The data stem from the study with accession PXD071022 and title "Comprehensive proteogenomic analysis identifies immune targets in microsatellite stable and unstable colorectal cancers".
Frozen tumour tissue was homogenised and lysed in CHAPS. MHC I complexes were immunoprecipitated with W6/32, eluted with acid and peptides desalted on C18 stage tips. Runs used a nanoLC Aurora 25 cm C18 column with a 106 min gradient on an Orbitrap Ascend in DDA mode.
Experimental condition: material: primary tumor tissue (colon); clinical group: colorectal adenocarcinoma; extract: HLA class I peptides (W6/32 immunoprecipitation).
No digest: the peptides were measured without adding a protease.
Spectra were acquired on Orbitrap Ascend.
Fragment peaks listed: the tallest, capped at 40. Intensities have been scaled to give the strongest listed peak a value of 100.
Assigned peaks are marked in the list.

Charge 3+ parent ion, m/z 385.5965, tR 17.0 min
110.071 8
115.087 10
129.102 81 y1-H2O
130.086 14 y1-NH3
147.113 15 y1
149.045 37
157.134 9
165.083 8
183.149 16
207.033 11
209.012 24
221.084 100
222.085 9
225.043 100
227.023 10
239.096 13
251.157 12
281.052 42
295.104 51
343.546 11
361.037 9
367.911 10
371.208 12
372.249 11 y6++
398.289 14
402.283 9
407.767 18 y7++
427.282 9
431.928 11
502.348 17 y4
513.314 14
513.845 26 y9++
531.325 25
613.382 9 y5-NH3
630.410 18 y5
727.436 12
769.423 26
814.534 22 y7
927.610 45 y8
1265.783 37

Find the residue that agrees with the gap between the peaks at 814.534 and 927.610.
It works out to 113.076, which fits leucine or isoleucine (L/I) (residue mass 113.084).

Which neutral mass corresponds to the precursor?
The value is 1153.768 Da, the product of (m/z − 1.00728) and 3.

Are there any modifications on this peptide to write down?
No, nothing to report.

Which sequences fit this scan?
KVLALQARKK [near certain, 99%]

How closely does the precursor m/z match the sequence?
The calculated m/z comes out at 385.5959, for an error of +1.5 ppm.

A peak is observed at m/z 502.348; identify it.
m/z 502.348 is identified as y4, representing the last 4 residues (ARKK), charge 1+.

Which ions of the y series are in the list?
y1, y4, y5, y6, y7, y8 and y9.

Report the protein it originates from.
SRSF protein kinase 1 (SRPK1, Q96SB4), residues 4 to 13.